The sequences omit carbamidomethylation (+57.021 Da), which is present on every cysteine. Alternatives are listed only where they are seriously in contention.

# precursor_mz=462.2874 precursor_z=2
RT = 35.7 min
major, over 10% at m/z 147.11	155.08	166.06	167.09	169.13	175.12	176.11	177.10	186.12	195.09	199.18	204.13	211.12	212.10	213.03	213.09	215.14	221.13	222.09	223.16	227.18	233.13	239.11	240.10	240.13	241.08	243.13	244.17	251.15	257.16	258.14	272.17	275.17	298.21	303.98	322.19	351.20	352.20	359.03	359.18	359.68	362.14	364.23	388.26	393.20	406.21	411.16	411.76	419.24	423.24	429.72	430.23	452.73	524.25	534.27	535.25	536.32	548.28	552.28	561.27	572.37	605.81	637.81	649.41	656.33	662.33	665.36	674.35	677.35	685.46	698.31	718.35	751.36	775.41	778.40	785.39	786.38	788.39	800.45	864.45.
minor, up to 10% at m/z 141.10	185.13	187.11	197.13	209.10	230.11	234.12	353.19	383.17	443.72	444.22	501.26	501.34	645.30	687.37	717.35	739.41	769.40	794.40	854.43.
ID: THLALIQK
Reliability: 0.99
Molecular formula: C42H74N12O11 | Intensity explained: 25% | Bonds covered: 7 of 7 | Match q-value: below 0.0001 | Protein: SR-related CTD associated factor 11 (SCAF11, F1N2H2) | Taxon: Bos taurus | Measured neutral mass: 922.560 Da | Residues whose order the peaks leave open: none
Fragment annotation: 147.11 -> y1 | 211.12 -> a2 | 239.11 -> b2 | 257.16 -> y2-H2O | 258.14 -> y2-NH3 | 275.17 -> y2 | 298.21 -> int(LAL) | 322.19 -> int(HLA) | 352.20 -> b3 | 388.26 -> y3 | 411.76 -> y7++ | 423.24 -> b4 | 501.34 -> y4 | 536.32 -> b5 | 572.37 -> y5 | 649.41 -> b6 | 685.46 -> y6

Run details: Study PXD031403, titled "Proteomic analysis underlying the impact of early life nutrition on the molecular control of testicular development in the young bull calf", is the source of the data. The biological material was derived from Bos taurus. Recorded for this sample: material: testes parenchyma. Protein cleavage by trypsin. Instrument: Q Exactive; fragmentation: HCD.